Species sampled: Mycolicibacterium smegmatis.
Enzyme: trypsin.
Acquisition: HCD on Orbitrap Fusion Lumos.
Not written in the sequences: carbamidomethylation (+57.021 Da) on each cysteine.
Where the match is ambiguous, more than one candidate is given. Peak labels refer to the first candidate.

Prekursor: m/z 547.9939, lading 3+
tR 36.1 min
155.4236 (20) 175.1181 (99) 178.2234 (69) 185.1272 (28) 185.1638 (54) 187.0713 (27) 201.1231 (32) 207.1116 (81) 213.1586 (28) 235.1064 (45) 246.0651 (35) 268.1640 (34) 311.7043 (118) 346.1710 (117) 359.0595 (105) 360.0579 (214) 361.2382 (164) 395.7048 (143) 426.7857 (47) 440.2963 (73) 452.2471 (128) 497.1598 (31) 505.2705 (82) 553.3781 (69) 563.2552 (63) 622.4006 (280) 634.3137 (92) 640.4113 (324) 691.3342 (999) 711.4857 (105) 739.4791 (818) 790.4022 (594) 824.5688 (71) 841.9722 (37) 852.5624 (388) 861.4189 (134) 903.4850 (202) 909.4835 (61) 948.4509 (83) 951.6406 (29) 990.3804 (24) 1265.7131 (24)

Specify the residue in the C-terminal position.
R, arginine.

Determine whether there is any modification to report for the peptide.
No.

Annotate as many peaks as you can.
175.12 y1
185.13 int. AL
185.16 int. LV-CO
187.07 int. GE
201.12 int. LS
213.16 int. LV
311.70 b6-H2O²⁺
346.17 y6²⁺
361.24 b7-H2O²⁺
395.70 y7²⁺
426.79 b8²⁺
440.30 b4
452.25 y8²⁺
505.27 y4
553.38 b5
622.40 b6-H2O
634.31 y5
640.41 b6
691.33 y6
711.49 a7
739.48 b7
790.40 y7
824.57 a8
852.56 b8
903.49 y8

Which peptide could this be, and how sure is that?
RALVLSVLVGEDSKR [99%]

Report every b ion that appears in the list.
b4, b5, b6, b7 and b8.